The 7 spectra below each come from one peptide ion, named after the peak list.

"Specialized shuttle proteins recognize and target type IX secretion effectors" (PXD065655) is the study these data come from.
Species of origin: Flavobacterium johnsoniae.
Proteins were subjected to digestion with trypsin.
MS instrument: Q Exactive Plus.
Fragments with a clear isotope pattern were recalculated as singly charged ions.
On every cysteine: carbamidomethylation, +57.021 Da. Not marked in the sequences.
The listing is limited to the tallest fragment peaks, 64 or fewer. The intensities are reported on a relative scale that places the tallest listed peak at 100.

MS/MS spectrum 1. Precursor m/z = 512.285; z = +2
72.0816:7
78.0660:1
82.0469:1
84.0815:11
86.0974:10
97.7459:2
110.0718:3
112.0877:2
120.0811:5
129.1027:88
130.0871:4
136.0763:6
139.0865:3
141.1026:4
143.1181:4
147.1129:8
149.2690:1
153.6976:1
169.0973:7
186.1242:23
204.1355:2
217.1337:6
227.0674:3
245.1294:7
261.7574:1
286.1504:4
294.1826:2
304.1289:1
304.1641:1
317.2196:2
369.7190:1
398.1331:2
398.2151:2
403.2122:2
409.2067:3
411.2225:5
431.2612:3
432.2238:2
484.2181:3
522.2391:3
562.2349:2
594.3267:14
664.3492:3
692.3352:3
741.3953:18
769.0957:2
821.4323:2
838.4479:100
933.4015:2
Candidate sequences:
1. GKPFYNGLK 99%
Modifications: none; Calculated mass: 1022.5549 Da; Share of listed intensity explained: 80%; Measured neutral mass: 1022.555 Da; Order taken from the database: G1-K2, G7-L8
Annotated peaks:
72.0816:7 = none
78.0660:1 = none
82.0469:1 = none
84.0815:11 = imm(K-NH3)
86.0974:10 = imm(L/I)
97.7459:2 = none
110.0718:3 = none
112.0877:2 = none
120.0811:5 = imm(F)
129.1027:88 = y1-H2O
130.0871:4 = y1-NH3
136.0763:6 = imm(Y)
139.0865:3 = none
141.1026:4 = none
143.1181:4 = none
147.1129:8 = y1
149.2690:1 = none
153.6976:1 = none
169.0973:7 = b2-NH3
186.1242:23 = b2
204.1355:2 = none
217.1337:6 = internal PF-CO
227.0674:3 = none
245.1294:7 = internal PF
261.7574:1 = none
286.1504:4 = none
294.1826:2 = none
304.1289:1 = none
304.1641:1 = none
317.2196:2 = y3
369.7190:1 = none
398.1331:2 = none
398.2151:2 = none
403.2122:2 = none
409.2067:3 = none
411.2225:5 = none
431.2612:3 = y4
432.2238:2 = none
484.2181:3 = none
522.2391:3 = internal PFYN
562.2349:2 = none
594.3267:14 = y5
664.3492:3 = none
692.3352:3 = none
741.3953:18 = y6
769.0957:2 = none
821.4323:2 = none
838.4479:100 = y7
933.4015:2 = none

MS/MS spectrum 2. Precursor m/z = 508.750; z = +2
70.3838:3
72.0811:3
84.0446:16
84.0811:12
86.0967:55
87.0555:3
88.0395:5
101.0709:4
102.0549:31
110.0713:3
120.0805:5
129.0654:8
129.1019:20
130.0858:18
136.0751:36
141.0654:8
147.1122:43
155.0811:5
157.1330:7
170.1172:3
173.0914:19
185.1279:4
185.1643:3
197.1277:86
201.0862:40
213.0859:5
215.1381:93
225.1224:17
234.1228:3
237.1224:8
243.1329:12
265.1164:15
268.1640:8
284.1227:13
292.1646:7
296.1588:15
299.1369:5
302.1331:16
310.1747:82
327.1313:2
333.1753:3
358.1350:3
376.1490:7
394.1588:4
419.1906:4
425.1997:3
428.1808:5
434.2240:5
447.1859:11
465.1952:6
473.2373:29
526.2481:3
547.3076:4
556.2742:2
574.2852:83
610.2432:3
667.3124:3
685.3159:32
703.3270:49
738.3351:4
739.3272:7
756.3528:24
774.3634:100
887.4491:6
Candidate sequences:
1. ELAETYYK 99%
Modifications: none; Calculated mass: 1015.4862 Da; Share of listed intensity explained: 82%; Measured neutral mass: 1015.485 Da; Order taken from the database: none
Annotated peaks:
70.3838:3 = none
72.0811:3 = none
84.0446:16 = imm(E-H2O)
84.0811:12 = imm(K-NH3)
86.0967:55 = imm(L/I)
87.0555:3 = none
88.0395:5 = none
101.0709:4 = none
102.0549:31 = a1
110.0713:3 = none
120.0805:5 = none
129.0654:8 = none
129.1019:20 = y1-H2O
130.0858:18 = y1-NH3
136.0751:36 = imm(Y)
141.0654:8 = none
147.1122:43 = y1
155.0811:5 = none
157.1330:7 = internal LA-CO
170.1172:3 = none
173.0914:19 = internal AE-CO
185.1279:4 = internal LA
185.1643:3 = none
197.1277:86 = none
201.0862:40 = internal AE
213.0859:5 = none
215.1381:93 = a2
225.1224:17 = b2-H2O
234.1228:3 = none
237.1224:8 = internal TY-CO
243.1329:12 = b2
265.1164:15 = internal TY
268.1640:8 = none
284.1227:13 = internal AET-H2O
292.1646:7 = y2-H2O
296.1588:15 = b3-H2O
299.1369:5 = internal YY-CO
302.1331:16 = internal AET
310.1747:82 = y2
327.1313:2 = internal YY
333.1753:3 = none
358.1350:3 = none
376.1490:7 = internal ETY-H2O
394.1588:4 = internal ETY
419.1906:4 = none
425.1997:3 = b4-H2O
428.1808:5 = internal TYY
434.2240:5 = none
447.1859:11 = none
465.1952:6 = internal AETY
473.2373:29 = y3
526.2481:3 = b5-H2O
547.3076:4 = none
556.2742:2 = y4-H2O
574.2852:83 = y4
610.2432:3 = none
667.3124:3 = none
685.3159:32 = y5-H2O
703.3270:49 = y5
738.3351:4 = none
739.3272:7 = none
756.3528:24 = y6-H2O
774.3634:100 = y6
887.4491:6 = y7

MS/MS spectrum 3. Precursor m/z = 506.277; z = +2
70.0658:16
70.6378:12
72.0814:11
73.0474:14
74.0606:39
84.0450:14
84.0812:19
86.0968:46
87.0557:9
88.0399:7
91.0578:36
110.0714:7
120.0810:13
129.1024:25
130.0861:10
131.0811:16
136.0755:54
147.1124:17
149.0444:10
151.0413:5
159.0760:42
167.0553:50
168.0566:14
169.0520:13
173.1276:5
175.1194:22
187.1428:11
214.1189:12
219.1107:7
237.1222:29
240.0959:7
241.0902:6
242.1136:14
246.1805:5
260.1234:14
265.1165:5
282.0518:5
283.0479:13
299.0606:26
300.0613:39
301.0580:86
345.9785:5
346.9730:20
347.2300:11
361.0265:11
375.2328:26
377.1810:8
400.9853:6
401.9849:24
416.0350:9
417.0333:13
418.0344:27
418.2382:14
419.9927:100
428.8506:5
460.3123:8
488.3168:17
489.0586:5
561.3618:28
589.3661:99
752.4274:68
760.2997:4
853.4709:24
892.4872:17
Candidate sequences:
1. TGTYTITVR 99%
Modifications: none; Calculated mass: 1010.5397 Da; Share of listed intensity explained: 39%; From protein: Gliding motility-associated C-terminal domain-containing protein (BKM63_05945, A0A1J7BUM7); Species: Flavobacterium johnsoniae; Measured neutral mass: 1010.539 Da; Order taken from the database: T1-G2, T7-V8
Annotated peaks:
70.0658:16 = none
70.6378:12 = none
72.0814:11 = imm(V)
73.0474:14 = none
74.0606:39 = a1
84.0450:14 = none
84.0812:19 = none
86.0968:46 = imm(L/I)
87.0557:9 = none
88.0399:7 = none
91.0578:36 = none
110.0714:7 = none
120.0810:13 = none
129.1024:25 = none
130.0861:10 = none
131.0811:16 = a2
136.0755:54 = imm(Y)
147.1124:17 = none
149.0444:10 = none
151.0413:5 = none
159.0760:42 = b2
167.0553:50 = none
168.0566:14 = none
169.0520:13 = none
173.1276:5 = none
175.1194:22 = y1
187.1428:11 = none
214.1189:12 = none
219.1107:7 = none
237.1222:29 = none
240.0959:7 = none
241.0902:6 = none
242.1136:14 = b3-H2O
246.1805:5 = none
260.1234:14 = b3
265.1165:5 = none
282.0518:5 = none
283.0479:13 = none
299.0606:26 = none
300.0613:39 = none
301.0580:86 = none
345.9785:5 = none
346.9730:20 = none
347.2300:11 = none
361.0265:11 = none
375.2328:26 = y3
377.1810:8 = none
400.9853:6 = none
401.9849:24 = none
416.0350:9 = none
417.0333:13 = none
418.0344:27 = none
418.2382:14 = y7-H2O^2
419.9927:100 = none
428.8506:5 = none
460.3123:8 = none
488.3168:17 = y4
489.0586:5 = none
561.3618:28 = none
589.3661:99 = y5
752.4274:68 = y6
760.2997:4 = none
853.4709:24 = y7
892.4872:17 = y8-H2O

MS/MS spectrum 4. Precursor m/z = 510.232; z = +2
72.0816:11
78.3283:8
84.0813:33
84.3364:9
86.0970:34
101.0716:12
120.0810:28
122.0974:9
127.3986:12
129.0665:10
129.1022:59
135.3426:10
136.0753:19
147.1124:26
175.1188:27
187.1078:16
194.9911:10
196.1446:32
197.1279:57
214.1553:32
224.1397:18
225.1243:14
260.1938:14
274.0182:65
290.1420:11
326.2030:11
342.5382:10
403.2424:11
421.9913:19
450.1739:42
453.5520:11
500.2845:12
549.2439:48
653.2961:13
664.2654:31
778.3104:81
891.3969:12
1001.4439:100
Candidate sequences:
1. QLNDVCDR 99%
Modifications: only the fixed ones; Calculated mass: 1018.4502 Da; Share of listed intensity explained: 38%; From protein: Fur family transcriptional regulator, ferric uptake regulator (SAMN05444388_108109, A0A1M6PK40); Species: Flavobacterium johnsoniae; Measured neutral mass: 1018.449 Da; Order taken from the database: none
Annotated peaks:
72.0816:11 = imm(V)
78.3283:8 = none
84.0813:33 = none
84.3364:9 = none
86.0970:34 = imm(L/I)
101.0716:12 = a1
120.0810:28 = none
122.0974:9 = none
127.3986:12 = none
129.0665:10 = none
129.1022:59 = none
135.3426:10 = none
136.0753:19 = none
147.1124:26 = none
175.1188:27 = y1
187.1078:16 = none
194.9911:10 = none
196.1446:32 = none
197.1279:57 = none
214.1553:32 = a2
224.1397:18 = b2-H2O
225.1243:14 = b2-NH3
260.1938:14 = none
274.0182:65 = none
290.1420:11 = y2
326.2030:11 = none
342.5382:10 = none
403.2424:11 = none
421.9913:19 = none
450.1739:42 = y3
453.5520:11 = none
500.2845:12 = none
549.2439:48 = y4
653.2961:13 = none
664.2654:31 = y5
778.3104:81 = y6
891.3969:12 = y7
1001.4439:100 = none

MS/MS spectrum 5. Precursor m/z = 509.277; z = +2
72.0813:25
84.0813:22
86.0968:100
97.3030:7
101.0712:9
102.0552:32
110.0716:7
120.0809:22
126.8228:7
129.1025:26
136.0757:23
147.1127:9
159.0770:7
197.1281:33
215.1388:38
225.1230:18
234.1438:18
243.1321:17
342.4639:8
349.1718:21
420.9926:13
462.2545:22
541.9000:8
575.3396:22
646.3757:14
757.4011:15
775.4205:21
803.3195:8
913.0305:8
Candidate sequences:
1. EIEALIDSK 99%
Modifications: none; Calculated mass: 1016.5390 Da; Share of listed intensity explained: 68%; From protein: DUF4251 domain-containing protein (SAMN05444388_102315, A0A1M5IZ26); Species: Flavobacterium johnsoniae; Measured neutral mass: 1016.539 Da; Order taken from the database: E1-I2
Annotated peaks:
72.0813:25 = none
84.0813:22 = imm(K-NH3)
86.0968:100 = imm(L/I)
97.3030:7 = none
101.0712:9 = none
102.0552:32 = a1
110.0716:7 = none
120.0809:22 = none
126.8228:7 = none
129.1025:26 = y1-H2O
136.0757:23 = none
147.1127:9 = y1
159.0770:7 = none
197.1281:33 = none
215.1388:38 = a2
225.1230:18 = b2-H2O
234.1438:18 = y2
243.1321:17 = b2
342.4639:8 = none
349.1718:21 = y3
420.9926:13 = none
462.2545:22 = y4
541.9000:8 = none
575.3396:22 = y5
646.3757:14 = y6
757.4011:15 = y7-H2O
775.4205:21 = y7
803.3195:8 = none
913.0305:8 = none

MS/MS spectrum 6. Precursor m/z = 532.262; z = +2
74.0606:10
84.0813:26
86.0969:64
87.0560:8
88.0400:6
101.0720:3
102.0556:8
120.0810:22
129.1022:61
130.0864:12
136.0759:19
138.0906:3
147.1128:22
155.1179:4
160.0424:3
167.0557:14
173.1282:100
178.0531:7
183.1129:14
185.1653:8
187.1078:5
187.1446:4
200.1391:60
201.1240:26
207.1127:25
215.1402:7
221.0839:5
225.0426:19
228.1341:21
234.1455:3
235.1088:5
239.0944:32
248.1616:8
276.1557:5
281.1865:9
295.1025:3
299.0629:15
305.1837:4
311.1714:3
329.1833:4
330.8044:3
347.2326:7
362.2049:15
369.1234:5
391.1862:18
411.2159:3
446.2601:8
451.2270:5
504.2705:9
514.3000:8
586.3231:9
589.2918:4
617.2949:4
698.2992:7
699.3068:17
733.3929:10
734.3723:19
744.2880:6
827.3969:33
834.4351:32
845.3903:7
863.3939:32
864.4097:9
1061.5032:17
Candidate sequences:
1. SIETEIDEK 99%
Modifications: none; Calculated mass: 1062.5081 Da; Share of listed intensity explained: 44%; From protein: Type I restriction enzyme endonuclease subunit (Fjoh_4396, A5FBL4); Species: Flavobacterium johnsoniae; Measured neutral mass: 1062.509 Da; Order taken from the database: S1-I2, E3-E5
Annotated peaks:
74.0606:10 = imm(T)
84.0813:26 = imm(K-NH3)
86.0969:64 = imm(L/I)
87.0560:8 = none
88.0400:6 = imm(D)
101.0720:3 = none
102.0556:8 = imm(E)
120.0810:22 = none
129.1022:61 = y1-H2O
130.0864:12 = y1-NH3
136.0759:19 = none
138.0906:3 = none
147.1128:22 = y1
155.1179:4 = none
160.0424:3 = none
167.0557:14 = none
173.1282:100 = a2
178.0531:7 = none
183.1129:14 = b2-H2O
185.1653:8 = none
187.1078:5 = none
187.1446:4 = none
200.1391:60 = none
201.1240:26 = b2
207.1127:25 = none
215.1402:7 = none
221.0839:5 = none
225.0426:19 = none
228.1341:21 = none
234.1455:3 = none
235.1088:5 = none
239.0944:32 = none
248.1616:8 = none
276.1557:5 = y2
281.1865:9 = none
295.1025:3 = none
299.0629:15 = none
305.1837:4 = none
311.1714:3 = none
329.1833:4 = none
330.8044:3 = none
347.2326:7 = none
362.2049:15 = none
369.1234:5 = none
391.1862:18 = y3
411.2159:3 = none
446.2601:8 = none
451.2270:5 = none
504.2705:9 = y4
514.3000:8 = none
586.3231:9 = none
589.2918:4 = none
617.2949:4 = none
698.2992:7 = none
699.3068:17 = none
733.3929:10 = none
734.3723:19 = none
744.2880:6 = none
827.3969:33 = none
834.4351:32 = none
845.3903:7 = y7-H2O
863.3939:32 = y7
864.4097:9 = none
1061.5032:17 = none

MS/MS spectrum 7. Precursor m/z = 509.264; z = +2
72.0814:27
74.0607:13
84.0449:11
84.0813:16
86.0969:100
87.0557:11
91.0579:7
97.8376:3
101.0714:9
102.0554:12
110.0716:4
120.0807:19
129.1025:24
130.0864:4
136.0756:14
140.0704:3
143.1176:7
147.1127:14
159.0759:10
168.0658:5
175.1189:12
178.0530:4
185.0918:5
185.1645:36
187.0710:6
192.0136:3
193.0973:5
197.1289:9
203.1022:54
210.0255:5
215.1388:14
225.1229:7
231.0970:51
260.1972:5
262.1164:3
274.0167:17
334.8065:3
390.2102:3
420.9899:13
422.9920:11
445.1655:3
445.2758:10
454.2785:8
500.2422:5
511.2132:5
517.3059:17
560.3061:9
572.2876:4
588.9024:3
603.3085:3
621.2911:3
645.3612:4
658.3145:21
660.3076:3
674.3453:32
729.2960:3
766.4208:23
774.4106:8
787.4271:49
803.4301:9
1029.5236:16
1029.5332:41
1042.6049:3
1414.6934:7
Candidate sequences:
1. TEINDANLK 99%
Modifications: none; Calculated mass: 1016.5138 Da; Share of listed intensity explained: 48%; Measured neutral mass: 1016.513 Da; Order taken from the database: T1-E2, A6-N7
Annotated peaks:
72.0814:27 = none
74.0607:13 = a1
84.0449:11 = imm(E-H2O)
84.0813:16 = imm(K-NH3)
86.0969:100 = imm(L/I)
87.0557:11 = imm(N)
91.0579:7 = none
97.8376:3 = none
101.0714:9 = none
102.0554:12 = imm(E)
110.0716:4 = none
120.0807:19 = none
129.1025:24 = y1-H2O
130.0864:4 = y1-NH3
136.0756:14 = none
140.0704:3 = none
143.1176:7 = none
147.1127:14 = y1
159.0759:10 = none
168.0658:5 = none
175.1189:12 = none
178.0530:4 = none
185.0918:5 = none
185.1645:36 = none
187.0710:6 = none
192.0136:3 = none
193.0973:5 = none
197.1289:9 = none
203.1022:54 = a2
210.0255:5 = none
215.1388:14 = none
225.1229:7 = none
231.0970:51 = b2
260.1972:5 = y2
262.1164:3 = none
274.0167:17 = none
334.8065:3 = none
390.2102:3 = none
420.9899:13 = none
422.9920:11 = none
445.1655:3 = none
445.2758:10 = y4
454.2785:8 = none
500.2422:5 = none
511.2132:5 = none
517.3059:17 = none
560.3061:9 = y5
572.2876:4 = none
588.9024:3 = none
603.3085:3 = none
621.2911:3 = none
645.3612:4 = none
658.3145:21 = none
660.3076:3 = none
674.3453:32 = y6
729.2960:3 = none
766.4208:23 = none
774.4106:8 = none
787.4271:49 = y7
803.4301:9 = none
1029.5236:16 = none
1029.5332:41 = none
1042.6049:3 = none
1414.6934:7 = none